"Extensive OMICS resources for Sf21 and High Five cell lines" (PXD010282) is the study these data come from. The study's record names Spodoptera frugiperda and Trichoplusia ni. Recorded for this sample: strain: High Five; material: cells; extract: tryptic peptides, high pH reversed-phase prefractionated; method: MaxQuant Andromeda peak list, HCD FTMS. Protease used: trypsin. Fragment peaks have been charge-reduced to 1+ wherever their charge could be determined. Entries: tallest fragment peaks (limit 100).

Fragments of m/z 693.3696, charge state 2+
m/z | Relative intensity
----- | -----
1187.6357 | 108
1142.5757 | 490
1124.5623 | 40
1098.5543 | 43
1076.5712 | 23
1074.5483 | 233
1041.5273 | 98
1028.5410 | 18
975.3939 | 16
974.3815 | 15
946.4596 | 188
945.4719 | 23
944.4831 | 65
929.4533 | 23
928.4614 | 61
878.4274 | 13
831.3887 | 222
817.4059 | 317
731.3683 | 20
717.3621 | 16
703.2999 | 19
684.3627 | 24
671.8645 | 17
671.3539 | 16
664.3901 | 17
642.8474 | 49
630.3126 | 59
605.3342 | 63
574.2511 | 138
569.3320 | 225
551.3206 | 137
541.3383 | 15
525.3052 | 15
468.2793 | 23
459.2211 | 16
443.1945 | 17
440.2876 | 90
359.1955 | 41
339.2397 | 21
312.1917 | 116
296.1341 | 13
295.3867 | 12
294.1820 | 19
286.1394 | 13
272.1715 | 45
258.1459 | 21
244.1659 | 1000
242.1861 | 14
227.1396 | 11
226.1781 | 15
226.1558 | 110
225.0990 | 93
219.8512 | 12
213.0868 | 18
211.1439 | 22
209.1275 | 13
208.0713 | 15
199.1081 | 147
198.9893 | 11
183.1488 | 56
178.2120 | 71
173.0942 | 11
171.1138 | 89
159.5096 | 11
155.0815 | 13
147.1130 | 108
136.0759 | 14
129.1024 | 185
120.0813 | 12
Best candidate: TPIKEPDFVDPK
Posterior probability: 0.99
Modifications: none
Formula: C64H100N14O20
Monoisotopic mass: 1384.7238 Da
Mass error: +0.6 ppm
Protein's organism: Trichoplusia ni
Observed mass: 1384.725 Da
Fragment ions: y1 147.1130, y2 244.1659, y3 359.1955, y5 605.3342, y7 817.4059, y8 946.4596, y9 1074.5483, y10 1187.6357, y11(2+) 642.8474, b2 199.1081, b3 312.1917, b4 440.2876, b5 569.3320, b10 1142.5757, y1-H2O 129.1024, y2-H2O 226.1558, y2-NH3 227.1396, b3-H2O 294.1820, b5-H2O 551.3206, b10-H2O 1124.5623, a2 171.1138, a5 541.3383, prec-H2O(2+) 684.3627, int. PI-CO 183.1488, int. PI 211.1439, int. PD 213.0868, int. IK 242.1861, int. KE 258.1459, int. PIK 339.2397, int. PDFV 459.2211, int. PIKE 468.2793, int. PDFVD 574.2511, imm F 120.0813